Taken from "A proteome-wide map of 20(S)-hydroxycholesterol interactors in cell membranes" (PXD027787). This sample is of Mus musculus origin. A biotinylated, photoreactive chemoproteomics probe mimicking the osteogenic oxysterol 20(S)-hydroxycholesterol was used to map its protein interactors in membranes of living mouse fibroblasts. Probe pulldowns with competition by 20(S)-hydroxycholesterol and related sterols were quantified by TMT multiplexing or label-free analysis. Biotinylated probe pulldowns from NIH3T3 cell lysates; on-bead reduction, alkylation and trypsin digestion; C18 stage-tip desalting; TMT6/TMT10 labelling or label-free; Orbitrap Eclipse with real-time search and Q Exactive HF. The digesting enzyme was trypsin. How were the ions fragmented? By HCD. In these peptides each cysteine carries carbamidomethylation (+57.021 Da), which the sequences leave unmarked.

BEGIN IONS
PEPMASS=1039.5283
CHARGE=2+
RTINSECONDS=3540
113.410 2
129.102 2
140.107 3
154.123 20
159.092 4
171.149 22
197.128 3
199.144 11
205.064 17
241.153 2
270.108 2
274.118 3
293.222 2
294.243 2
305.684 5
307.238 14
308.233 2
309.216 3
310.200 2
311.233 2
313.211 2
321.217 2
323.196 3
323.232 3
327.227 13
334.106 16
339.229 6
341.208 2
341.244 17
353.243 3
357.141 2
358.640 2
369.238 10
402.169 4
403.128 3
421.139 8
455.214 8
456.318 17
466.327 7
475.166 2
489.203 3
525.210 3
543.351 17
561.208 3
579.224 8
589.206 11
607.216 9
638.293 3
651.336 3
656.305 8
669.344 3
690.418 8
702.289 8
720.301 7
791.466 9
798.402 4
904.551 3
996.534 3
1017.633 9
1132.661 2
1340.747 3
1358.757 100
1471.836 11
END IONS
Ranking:
  M[Oxidation]GESWIPEDLLTFSPVLK - secure
Mods: oxidation on M1
Calculated monoisotopic mass: 2077.0442 Da
Precursor error: -1.0 ppm
Matched intensity: 61%
Bonds covered: 12 of 17
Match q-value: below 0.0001
Source protein: Heme A synthase COX15 (Cox15, Q8BJ03)
Matched peaks: 456.318 = y4; 543.351 = y5; 690.418 = y6; 791.466 = y7; 904.551 = y8; 1017.633 = y9; 1132.661 = y10; 1358.757 = y12; 1471.836 = y13; 205.064 = b2; 334.106 = b3; 421.139 = b4; 607.216 = b5; 720.301 = b6; 129.102 = y1-H2O; 1340.747 = y12-H2O; 270.108 = b3-CH4SO; 357.141 = b4-CH4SO; 403.128 = b4-H2O; 589.206 = b5-H2O; 656.305 = b6-CH4SO; 702.289 = b6-H2O; 579.224 = a5; 197.128 = internal PV; 274.118 = internal SW; 455.214 = internal IPED; 669.344 = internal PEDLLT; 159.092 = Imm-W